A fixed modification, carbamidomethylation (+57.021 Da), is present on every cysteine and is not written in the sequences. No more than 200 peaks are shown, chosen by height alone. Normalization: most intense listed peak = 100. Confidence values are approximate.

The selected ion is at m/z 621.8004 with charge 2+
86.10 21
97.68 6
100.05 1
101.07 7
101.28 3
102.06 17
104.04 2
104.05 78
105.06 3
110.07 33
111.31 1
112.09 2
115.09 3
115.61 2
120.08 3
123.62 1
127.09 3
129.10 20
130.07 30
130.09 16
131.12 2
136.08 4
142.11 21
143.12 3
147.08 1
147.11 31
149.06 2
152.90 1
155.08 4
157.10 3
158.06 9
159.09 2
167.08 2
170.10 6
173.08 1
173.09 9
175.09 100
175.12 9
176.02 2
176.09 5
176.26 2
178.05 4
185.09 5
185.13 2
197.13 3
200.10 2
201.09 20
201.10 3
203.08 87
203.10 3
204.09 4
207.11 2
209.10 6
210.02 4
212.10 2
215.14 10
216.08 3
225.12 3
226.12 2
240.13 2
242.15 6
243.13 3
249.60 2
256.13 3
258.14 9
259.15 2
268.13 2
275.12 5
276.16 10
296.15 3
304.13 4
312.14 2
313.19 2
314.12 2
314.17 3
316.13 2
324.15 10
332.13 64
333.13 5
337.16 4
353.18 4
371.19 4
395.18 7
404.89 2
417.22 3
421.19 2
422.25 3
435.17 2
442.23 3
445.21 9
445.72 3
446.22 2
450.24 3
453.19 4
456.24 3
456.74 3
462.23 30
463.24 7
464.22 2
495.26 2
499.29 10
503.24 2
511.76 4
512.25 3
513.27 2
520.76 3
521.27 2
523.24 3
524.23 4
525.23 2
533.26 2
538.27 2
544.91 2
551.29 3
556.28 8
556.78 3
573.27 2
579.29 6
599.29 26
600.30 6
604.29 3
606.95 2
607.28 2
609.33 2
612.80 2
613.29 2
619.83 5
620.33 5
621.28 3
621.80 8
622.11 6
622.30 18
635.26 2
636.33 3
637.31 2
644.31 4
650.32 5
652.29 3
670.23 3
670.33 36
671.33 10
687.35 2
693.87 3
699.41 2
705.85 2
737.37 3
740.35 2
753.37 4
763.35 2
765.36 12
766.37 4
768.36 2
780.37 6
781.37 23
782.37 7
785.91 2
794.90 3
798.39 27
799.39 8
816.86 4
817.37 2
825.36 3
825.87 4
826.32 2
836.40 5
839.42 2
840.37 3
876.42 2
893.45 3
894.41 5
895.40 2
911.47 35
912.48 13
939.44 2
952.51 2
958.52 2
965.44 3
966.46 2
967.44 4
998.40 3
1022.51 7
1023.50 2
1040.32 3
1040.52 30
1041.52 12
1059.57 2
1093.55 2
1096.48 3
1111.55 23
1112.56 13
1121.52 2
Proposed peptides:
1. MAELQAHWEK, probability 99%
Modified residues: none
Formula: C55H83N15O16S
Calculated monoisotopic mass: 1241.5863 Da
Precursor mass error: -0.0 ppm
Matched intensity: 73%
Source protein: G domain-containing protein (LtaPh_3009700, A0A640KLT9)
Observed mass: 1241.586 Da
Order not shown by the fragments: none
Assignments:
ion	m/z
y1 +K	147.11
y2 +E	276.16
y3 +W	462.23
y4 +H	599.29
y5 +A	670.33
y6 +Q	798.39
y7 +L	911.47
y7 2+	456.24
y8 +E	1040.52
y8 2+	520.76
y9 +A	1111.55
y9 2+	556.28
b2 +MA	203.08
b3 +E	332.13
b4 +L	445.21
b5 +Q	573.27
b6 +A	644.31
b7 +H	781.37
b8 +W	967.44
b9 +E	1096.48
y1-H2O	129.10
y1-NH3	130.09
y2-H2O	258.14
y6-H2O	780.37
y8-H2O	1022.51
y8-H2O 2+	511.76
y9-H2O	1093.55
b3-H2O	314.12
b7-H2O	763.35
a2	175.09
a3	304.13
a4	417.22
a7	753.37
parent-H2O 2+	612.80
parent-NH3 2+	613.29
parent 2+	621.80
internal-AE-CO	173.09
internal-QA	200.10
internal-AE	201.09
internal-AH	209.10
internal-EL-CO	215.14
internal-EL-H2O	225.12
internal-LQ	242.15
internal-EL	243.13
internal-HW-CO	296.15
internal-LQA	313.19
internal-AEL	314.17
internal-WE	316.13
internal-HW	324.15
internal-QAH	337.16
internal-ELQ-H2O	353.18
internal-ELQ	371.19
internal-AHW	395.18
internal-AELQ	442.23
internal-HWE	453.19
internal-QAHW	523.24
internal-AHWE	524.23
imm L/I	86.10
imm Q	101.07
imm E	102.06
imm M	104.05
imm H	110.07
imm W	159.09
imm M M+1	105.06
a2 M+1	176.09
b2 M+1	204.09
y2-H2O M+1	259.15
b3 M+1	333.13
b4 M+1	446.22
y7 2+ M+1	456.74
y3 M+1	463.24
y8-H2O 2+ M+1	512.25
y8 2+ M+1	521.27
internal-AHWE M+1	525.23
y4 M+1	600.30
y5 M+1	671.33
b7 M+1	782.37
y6 M+1	799.39
y7 M+1	912.48
y8 M+1	1041.52
y9 M+1	1112.56

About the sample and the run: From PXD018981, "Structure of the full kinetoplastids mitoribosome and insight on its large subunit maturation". The study covers Leishmania tarentolae and Trypanosoma cruzi cruzi. Cleaved with trypsin. Precursors were fragmented using HCD; instrument: Q Exactive.